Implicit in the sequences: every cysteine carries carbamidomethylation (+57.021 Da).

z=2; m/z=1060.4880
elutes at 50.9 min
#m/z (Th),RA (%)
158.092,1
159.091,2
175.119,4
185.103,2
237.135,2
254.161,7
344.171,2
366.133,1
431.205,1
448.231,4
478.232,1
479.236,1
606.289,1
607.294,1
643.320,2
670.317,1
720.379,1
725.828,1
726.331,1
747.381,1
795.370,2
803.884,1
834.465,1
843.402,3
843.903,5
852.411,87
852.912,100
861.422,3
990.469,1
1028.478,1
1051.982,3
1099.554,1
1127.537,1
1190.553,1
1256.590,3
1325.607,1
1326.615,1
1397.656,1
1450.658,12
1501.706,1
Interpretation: EATDPRPYEAENAVESWR
Conf.: 99%
Molecular formula: C91H134N26O33
Error: +0.4 ppm
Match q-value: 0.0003
Protein match: F-actin-capping protein subunit alpha (CAPZA2, A0A6J2BC19)
Location: 104-121
Neutral mass: 2118.961 Da
Order not shown by the fragments: E1-D4, P7-Y8, E9-A10, A13-E15, S16-W17
Matched peaks: 175.12: y1 | 448.23: y3 | 747.38: y6 | 861.42: y7 | 990.47: y8 | 1190.55: y10 | 1450.66: y12 | 725.83: y12 2+ | 803.88: y13 2+ | 852.41: y14 2+ | 670.32: b6 | 158.09: y1-NH3 | 344.17: y2-NH3 | 431.21: y3-NH3 | 795.37: y13-NH3 2+ | 843.90: y14-NH3 2+ | 1051.98: precursor-NH3 2+ | 254.16: internal PR | 643.32: internal PRPYE | 159.09: imm. W | 726.33: y12 2+ isotope | 852.91: y14 2+ isotope

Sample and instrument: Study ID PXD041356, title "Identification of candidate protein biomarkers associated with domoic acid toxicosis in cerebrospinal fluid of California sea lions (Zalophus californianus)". The sample is from Zalophus californianus. For digestion, trypsin was used. Instrument used: Orbitrap Fusion Lumos.